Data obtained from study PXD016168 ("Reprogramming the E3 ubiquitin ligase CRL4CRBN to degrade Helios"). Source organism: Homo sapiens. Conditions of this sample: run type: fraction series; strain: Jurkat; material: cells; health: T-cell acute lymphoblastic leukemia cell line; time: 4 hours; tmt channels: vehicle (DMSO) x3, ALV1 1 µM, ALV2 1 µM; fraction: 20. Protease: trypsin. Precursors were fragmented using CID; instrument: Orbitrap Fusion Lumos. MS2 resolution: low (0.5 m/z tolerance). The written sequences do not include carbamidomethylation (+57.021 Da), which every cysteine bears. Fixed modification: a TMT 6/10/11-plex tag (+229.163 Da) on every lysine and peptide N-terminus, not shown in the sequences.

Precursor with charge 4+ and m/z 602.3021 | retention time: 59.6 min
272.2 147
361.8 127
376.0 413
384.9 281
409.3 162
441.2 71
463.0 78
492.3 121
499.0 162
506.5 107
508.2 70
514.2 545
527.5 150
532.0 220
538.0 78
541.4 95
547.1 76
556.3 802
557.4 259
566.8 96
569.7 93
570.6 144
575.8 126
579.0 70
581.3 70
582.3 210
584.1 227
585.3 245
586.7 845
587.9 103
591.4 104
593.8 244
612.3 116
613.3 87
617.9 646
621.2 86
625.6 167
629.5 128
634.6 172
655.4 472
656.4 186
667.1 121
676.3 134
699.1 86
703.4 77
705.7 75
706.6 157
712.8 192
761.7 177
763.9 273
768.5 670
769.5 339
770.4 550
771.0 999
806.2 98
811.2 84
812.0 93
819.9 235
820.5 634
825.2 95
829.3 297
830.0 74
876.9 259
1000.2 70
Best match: NPDGHMDGLTTNGVLVM(ox)HPR
Match confidence: 99%
Precursor error: +0.4 ppm
Explained intensity: 47%
Backbone bonds with an ion: 13 of 19
From protein: E3 ubiquitin-protein ligase pellino homolog 2 (PELI2, Q9HAT8)
Residues: 177-196
Measured neutral mass: 2405.179 Da
Identified fragments:
272.2 147 y2+
361.8 127 none
376.0 413 b5++
384.9 281 y6++
409.3 162 y3+
441.2 71 none
463.0 78 y8++
492.3 121 none
499.0 162 b7++
506.5 107 none
508.2 70 none
514.2 545 none
527.5 150 b8++
532.0 220 none
538.0 78 none
541.4 95 none
547.1 76 none
556.3 802 y4+ or b3+
557.4 259 none
566.8 96 none
569.7 93 none
570.6 144 y10++
575.8 126 none
579.0 70 none
581.3 70 none
582.3 210 none
584.1 227 b9++
585.3 245 none
586.7 845 none
587.9 103 none
591.4 104 none
593.8 244 none
612.3 116 none
613.3 87 none
617.9 646 y17+++
621.2 86 y11++
625.6 167 none
629.5 128 none
634.6 172 b10++
655.4 472 y5+
656.4 186 y5+ 13C
667.1 121 none
676.3 134 none
699.1 86 none
703.4 77 none
705.7 75 none
706.6 157 none
712.8 192 none
761.7 177 none
763.9 273 y14++
768.5 670 y6+
769.5 339 y6+ 13C
770.4 550 b13++
771.0 999 none
806.2 98 none
811.2 84 none
812.0 93 none
819.9 235 b14++ or y15-H2O++
820.5 634 none
825.2 95 none
829.3 297 y15++
830.0 74 none
876.9 259 b15++
1000.2 70 none